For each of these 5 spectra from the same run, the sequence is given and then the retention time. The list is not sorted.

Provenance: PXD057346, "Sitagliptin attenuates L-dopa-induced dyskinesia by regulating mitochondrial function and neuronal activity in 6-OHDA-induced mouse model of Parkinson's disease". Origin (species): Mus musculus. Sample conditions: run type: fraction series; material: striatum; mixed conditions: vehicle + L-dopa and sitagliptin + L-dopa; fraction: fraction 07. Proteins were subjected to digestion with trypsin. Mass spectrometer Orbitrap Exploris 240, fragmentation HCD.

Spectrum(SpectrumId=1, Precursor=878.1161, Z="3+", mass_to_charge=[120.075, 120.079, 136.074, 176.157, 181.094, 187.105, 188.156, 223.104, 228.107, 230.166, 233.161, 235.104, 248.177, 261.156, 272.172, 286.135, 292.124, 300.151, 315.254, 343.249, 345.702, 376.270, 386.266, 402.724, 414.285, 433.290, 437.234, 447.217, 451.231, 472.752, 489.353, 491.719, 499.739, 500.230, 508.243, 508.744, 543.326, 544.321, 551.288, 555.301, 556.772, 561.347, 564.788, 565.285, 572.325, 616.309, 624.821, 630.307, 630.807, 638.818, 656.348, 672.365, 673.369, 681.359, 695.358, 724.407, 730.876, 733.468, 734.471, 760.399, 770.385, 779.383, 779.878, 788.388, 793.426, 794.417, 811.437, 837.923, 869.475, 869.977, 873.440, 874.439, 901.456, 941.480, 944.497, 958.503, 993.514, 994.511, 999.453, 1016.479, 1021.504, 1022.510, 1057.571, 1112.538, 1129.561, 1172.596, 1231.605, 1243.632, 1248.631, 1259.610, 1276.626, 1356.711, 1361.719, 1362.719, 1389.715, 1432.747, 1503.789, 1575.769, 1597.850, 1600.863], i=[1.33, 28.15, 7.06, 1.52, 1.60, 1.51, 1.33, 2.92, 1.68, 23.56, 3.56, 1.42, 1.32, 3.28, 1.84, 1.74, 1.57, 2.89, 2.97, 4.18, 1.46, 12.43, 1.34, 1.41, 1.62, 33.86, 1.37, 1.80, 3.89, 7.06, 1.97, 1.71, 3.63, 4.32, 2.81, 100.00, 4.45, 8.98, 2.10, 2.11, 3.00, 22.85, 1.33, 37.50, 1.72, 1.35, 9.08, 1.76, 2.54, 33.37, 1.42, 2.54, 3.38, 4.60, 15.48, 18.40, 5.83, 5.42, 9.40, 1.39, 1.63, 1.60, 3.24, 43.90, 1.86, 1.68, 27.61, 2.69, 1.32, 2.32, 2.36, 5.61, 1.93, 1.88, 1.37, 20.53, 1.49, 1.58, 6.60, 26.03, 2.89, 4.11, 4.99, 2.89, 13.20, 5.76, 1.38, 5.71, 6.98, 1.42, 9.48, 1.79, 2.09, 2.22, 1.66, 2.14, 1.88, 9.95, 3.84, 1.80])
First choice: [TMT6plex]-RGETNNDLFLADVFSYQGK[TMT6plex]
Confidence in the match: very strong, 99%
Other contenders: nothing close
Peak annotations:
508.744 b(7)^2
788.388 b(12)^2
565.285 b(8)^2
433.290 y(2)
638.818 b(9)^2
120.079 F immonium
811.437 y(5)
1016.479 b(7)
230.166 intact tag
561.347 y(3)
958.503 y(6)
724.407 y(4)
695.358 b(10)^2
1129.561 b(8)
376.270 y(1)
1575.769 b(12)
1276.626 b(9)
544.321 y(3)-NH3
136.074 Y immonium
1248.631 a(9)
999.453 b(7)-NH3
730.876 b(11)^2
1172.596 y(8)
1243.632 y(9)
1057.571 y(7)
500.230 b(7)-NH3^2
451.231 b(6)^2
499.739 b(7)-H2O^2
233.161 int. LF-CO
673.369 b(4)
261.156 int. LF
779.878 b(12)-NH3^2
556.772 b(8)-NH3^2
1112.538 b(8)-NH3
300.151 int. LAD
837.923 b(13)^2
630.807 b(9)-NH3^2 13C
1362.719 a(10) 13C
555.301 b(3)-NH3
1361.719 a(10)
901.456 b(6)
1503.789 y(11)
941.480 y(6)-NH3
793.426 y(5)-H2O
447.217 int. FLAD
1356.711 y(10)
630.307 b(9)-NH3^2
286.135 int. ADV
572.325 b(3)
794.417 y(5)-NH3
1389.715 b(10)
770.385 b(5)-NH3
779.383 b(12)-H2O^2
292.124 int. YQ
1259.610 b(9)-NH3
656.348 b(4)-NH3
235.104 int. FS
386.266 b(1)
Further peaks fit a co-eluting peptide: [TMT6plex]-IAEESNFPFIK[TMT6plex] [z=2] - b(2) 414.285, y(2) 489.353, b(3) 543.326, b(4) 672.365, y(4) 733.468, b(6) 873.440
RT (min): 87.2

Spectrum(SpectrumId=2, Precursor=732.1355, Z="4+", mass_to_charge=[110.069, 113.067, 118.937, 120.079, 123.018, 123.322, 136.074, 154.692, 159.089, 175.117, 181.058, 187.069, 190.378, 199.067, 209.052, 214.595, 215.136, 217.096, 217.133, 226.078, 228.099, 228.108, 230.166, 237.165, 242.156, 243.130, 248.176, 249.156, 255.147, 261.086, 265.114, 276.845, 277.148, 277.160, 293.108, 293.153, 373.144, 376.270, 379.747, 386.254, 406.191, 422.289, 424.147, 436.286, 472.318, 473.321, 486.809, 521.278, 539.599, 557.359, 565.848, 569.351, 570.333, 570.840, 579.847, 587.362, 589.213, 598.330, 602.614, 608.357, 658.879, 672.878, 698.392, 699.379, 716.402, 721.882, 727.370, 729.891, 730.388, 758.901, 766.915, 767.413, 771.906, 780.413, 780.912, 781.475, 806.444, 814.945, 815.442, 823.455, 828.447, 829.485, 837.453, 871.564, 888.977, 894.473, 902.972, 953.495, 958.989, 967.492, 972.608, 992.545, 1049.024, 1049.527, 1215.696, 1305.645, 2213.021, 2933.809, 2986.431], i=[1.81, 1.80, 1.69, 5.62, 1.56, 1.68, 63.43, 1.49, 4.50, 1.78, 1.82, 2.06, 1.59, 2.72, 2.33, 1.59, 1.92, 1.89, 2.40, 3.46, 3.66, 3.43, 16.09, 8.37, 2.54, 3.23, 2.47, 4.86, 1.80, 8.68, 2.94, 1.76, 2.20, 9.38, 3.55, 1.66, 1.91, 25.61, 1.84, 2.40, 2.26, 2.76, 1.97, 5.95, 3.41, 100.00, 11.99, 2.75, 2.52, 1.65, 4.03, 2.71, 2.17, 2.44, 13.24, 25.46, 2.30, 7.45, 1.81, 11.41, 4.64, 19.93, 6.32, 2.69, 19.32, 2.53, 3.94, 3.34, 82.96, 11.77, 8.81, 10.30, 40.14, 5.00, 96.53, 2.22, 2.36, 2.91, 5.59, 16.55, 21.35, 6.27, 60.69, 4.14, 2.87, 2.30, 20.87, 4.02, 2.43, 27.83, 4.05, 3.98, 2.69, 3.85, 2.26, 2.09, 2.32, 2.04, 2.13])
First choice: [TMT6plex]-NK[TMT6plex]GITWGEDTLMEYLENPK[TMT6plex]
Confidence in the match: very strong, 99%
Other contenders: nothing close
Peak annotations:
473.321 y(2)
780.912 b(10)^2
730.388 b(9)^2
136.074 Y immonium
837.453 b(11)^2
771.906 b(10)-H2O^2
967.492 b(13)^2
376.270 y(1)
587.362 y(3)
828.447 b(11)-H2O^2
902.972 b(12)^2
672.878 b(8)^2
716.402 y(4)
230.166 intact tag
579.847 b(6)^2
486.809 b(5)^2
608.357 b(7)^2
261.086 int. ME
237.165 y(2)^2
698.392 y(4)-H2O
829.485 y(5)
436.286 b(4)^2
249.156 int. YL-CO
159.089 W immonium
871.564 b(4)
972.608 b(5)
992.545 y(6)
1049.527 b(14)^2 13C
293.108 int. EY
243.130 int. LE
265.114 int. EY-CO
569.351 y(3)-H2O
699.379 y(4)-NH3
1049.024 b(14)^2
721.882 b(9)-NH3^2
570.840 b(6)-H2O^2
958.989 b(13)-NH3^2
406.191 int. EYL
1215.696 b(7)
277.148 int. YL
570.333 y(3)-NH3
187.069 int. GE
424.147 int. MEY
215.136 int. IT
373.144 int. WGE
379.747 b(3)^2
RT (min): 100.5

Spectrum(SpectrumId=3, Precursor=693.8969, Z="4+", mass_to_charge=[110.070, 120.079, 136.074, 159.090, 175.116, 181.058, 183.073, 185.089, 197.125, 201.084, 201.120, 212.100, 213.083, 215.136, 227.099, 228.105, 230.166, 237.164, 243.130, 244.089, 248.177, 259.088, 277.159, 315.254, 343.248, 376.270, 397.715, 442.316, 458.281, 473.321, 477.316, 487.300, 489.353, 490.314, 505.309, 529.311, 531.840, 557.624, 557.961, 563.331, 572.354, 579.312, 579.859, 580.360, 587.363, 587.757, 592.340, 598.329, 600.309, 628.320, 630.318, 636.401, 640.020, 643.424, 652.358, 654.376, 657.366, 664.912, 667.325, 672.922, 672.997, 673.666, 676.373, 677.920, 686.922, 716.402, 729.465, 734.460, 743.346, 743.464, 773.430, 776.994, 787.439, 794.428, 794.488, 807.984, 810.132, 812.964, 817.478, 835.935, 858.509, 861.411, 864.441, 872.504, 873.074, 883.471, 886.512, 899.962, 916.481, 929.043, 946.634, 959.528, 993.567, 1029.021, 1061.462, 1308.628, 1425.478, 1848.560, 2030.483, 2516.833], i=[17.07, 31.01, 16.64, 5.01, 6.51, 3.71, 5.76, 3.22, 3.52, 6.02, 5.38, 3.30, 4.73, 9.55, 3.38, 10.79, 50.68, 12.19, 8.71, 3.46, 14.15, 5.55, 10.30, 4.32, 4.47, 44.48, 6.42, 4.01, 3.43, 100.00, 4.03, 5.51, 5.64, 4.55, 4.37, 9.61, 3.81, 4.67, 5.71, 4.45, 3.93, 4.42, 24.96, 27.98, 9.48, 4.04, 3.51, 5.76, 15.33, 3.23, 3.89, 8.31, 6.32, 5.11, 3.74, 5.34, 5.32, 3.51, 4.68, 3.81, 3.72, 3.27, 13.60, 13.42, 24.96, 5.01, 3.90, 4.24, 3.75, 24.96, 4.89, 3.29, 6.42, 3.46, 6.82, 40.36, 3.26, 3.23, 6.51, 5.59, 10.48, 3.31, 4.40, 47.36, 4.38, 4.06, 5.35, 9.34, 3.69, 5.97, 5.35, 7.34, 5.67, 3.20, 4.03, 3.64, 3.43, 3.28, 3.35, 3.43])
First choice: [TMT6plex]-LVFK[TMT6plex]PDLTLEEIEAENPK[TMT6plex]
Confidence in the match: very strong, 99%
Other contenders: nothing close
Peak annotations:
473.321 y(2)
230.166 intact tag
872.504 b(11)^2
376.270 y(1)
807.984 b(10)^2
120.079 F immonium
580.360 b(6)^2 13C
579.859 b(6)^2
686.922 b(8)^2
743.464 b(9)^2
677.920 b(8)-H2O^2
237.164 y(2)^2
215.136 int. LT
587.363 y(3)
243.130 int. LE
636.401 b(7)^2
787.439 y(5)
201.084 int. EA
929.043 b(12)^2
183.073 int. EA-H2O
993.567 b(13)^2
259.088 int. EE
946.634 b(4)
716.402 y(4)
213.083 int. PD
343.248 b(1)
315.254 a(1)
734.460 b(9)-H2O^2
442.316 b(2)
916.481 y(6)
197.125 int. LT-H2O
244.089 int. EN
212.100 int. NP
185.089 int. PD-CO
RT (min): 98.0

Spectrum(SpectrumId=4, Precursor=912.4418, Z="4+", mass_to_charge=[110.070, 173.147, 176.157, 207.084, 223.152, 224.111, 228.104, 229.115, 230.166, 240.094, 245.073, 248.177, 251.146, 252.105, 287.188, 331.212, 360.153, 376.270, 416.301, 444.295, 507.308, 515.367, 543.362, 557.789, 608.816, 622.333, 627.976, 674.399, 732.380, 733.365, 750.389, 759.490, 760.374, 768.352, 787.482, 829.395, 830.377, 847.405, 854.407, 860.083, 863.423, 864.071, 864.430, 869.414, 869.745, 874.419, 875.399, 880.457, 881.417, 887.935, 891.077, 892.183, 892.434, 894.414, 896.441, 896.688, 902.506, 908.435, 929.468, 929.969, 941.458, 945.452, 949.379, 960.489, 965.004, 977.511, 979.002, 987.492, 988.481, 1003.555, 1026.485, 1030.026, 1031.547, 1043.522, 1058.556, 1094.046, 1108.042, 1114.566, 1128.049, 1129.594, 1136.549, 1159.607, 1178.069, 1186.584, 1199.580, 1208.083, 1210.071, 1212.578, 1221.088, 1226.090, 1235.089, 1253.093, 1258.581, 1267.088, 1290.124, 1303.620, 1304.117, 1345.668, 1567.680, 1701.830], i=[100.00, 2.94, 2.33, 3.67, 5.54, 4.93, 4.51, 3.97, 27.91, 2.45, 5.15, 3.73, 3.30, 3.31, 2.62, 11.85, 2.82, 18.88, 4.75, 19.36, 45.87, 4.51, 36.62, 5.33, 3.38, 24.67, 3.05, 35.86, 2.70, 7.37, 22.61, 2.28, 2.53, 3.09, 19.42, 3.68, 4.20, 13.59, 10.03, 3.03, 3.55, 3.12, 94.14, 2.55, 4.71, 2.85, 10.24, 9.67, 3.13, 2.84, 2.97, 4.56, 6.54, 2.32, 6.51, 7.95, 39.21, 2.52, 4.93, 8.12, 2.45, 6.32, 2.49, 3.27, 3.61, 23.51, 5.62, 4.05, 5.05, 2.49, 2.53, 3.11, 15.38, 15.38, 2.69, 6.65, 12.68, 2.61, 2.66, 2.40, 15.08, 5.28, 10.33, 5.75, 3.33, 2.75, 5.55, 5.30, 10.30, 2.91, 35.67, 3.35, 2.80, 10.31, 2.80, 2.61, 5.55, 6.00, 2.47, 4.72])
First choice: [TMT6plex]-TLVMLDEQGEQLDRVEEGM[Oxidation]NHINQDMK[TMT6plex]
Confidence in the match: very strong, 99%
Other contenders: nothing close
Peak annotations:
110.070 H immonium
864.430 y(5)
507.308 y(2)
902.506 b(6)
543.362 b(3)
674.399 b(4)
230.166 intact tag
622.333 y(3)
977.511 y(6)
750.389 y(4)
787.482 b(5)
444.295 b(2)
376.270 y(1)
1031.547 b(7)
1043.522 b(16)^2
1136.549 b(18)^2
847.405 y(5)-NH3
1108.042 b(17)^2
331.212 b(1)
1267.088 b(20)^2
929.969 b(14)^2 13C
896.688 precursor-CH4SO^4 13C
733.365 y(4)-NH3
896.441 precursor-CH4SO^4
1345.668 b(10)
979.002 b(15)^2
1210.071 b(19)^2
223.152 int. HI-CO
557.789 y(7)^2
1159.607 b(8)
245.073 int. DE
224.111 int. NH-CO
929.468 b(14)^2
416.301 a(2)
1701.830 b(13)
515.367 a(3)
229.115 int. LD
252.105 int. NH
251.146 int. HI
960.489 y(6)-NH3
360.153 int. MLD
1258.581 b(20)-NH3^2
732.380 y(4)-H2O
1128.049 b(18)-NH3^2
1114.566 y(7)
1003.555 a(7)
759.490 a(5)
RT (min): 70.1

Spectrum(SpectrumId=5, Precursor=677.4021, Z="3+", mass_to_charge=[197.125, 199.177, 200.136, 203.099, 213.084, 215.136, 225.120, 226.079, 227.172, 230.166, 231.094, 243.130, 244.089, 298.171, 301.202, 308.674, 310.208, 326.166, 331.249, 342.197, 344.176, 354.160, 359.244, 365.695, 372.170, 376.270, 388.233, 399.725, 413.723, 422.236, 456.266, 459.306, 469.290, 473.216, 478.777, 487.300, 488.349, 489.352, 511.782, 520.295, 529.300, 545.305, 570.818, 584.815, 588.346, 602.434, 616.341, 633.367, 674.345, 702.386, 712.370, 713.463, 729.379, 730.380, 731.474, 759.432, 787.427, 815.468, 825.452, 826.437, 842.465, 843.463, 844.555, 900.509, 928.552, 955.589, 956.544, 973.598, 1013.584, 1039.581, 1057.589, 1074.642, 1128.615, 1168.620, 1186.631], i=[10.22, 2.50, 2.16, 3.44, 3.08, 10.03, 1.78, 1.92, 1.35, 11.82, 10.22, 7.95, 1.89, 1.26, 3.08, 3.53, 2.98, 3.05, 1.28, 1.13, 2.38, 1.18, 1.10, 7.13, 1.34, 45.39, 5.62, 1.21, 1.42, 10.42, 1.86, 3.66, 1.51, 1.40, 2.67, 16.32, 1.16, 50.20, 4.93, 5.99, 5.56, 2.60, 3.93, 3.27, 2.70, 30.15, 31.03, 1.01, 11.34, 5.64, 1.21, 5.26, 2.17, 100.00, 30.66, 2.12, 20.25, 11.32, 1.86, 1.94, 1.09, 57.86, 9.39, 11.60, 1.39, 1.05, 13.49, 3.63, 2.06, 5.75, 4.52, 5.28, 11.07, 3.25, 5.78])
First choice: [TMT6plex]-ASVENLLTEIEILK[TMT6plex]
Confidence in the match: very strong, 99%
Other contenders: nothing close
Peak annotations:
730.380 b(5)
843.463 b(6)
489.352 y(2)
376.270 y(1)
616.341 b(4)
731.474 y(4)
602.434 y(3)
487.300 b(3)
956.544 b(7)
230.166 intact tag
815.468 a(6)
197.125 int. LT-H2O
231.094 int. TE
215.136 int. LT
844.555 y(5)
243.130 int. EI
1186.631 b(9)
1039.581 b(8)-H2O
702.386 a(5)
388.233 b(2)
1074.642 y(7)
713.463 y(4)-H2O
1057.589 b(8)
459.306 a(3)
973.598 y(6)
203.099 int. TE-CO
1168.620 b(9)-H2O
213.084 int. TE-H2O
301.202 b(1)
326.166 int. LTE-H2O
588.346 a(4)
199.177 int. LL-CO
344.176 int. LTE
826.437 b(6)-NH3
226.079 int. EN-H2O
244.089 int. EN
825.452 b(6)-H2O
225.120 int. EI-H2O
469.290 b(3)-H2O
473.216 int. TEIE
928.552 a(7)
227.172 int. LL
372.170 int. EIE
712.370 b(5)-H2O
354.160 int. EIE-H2O
359.244 y(1)-NH3
955.589 y(6)-H2O
RT (min): 118.0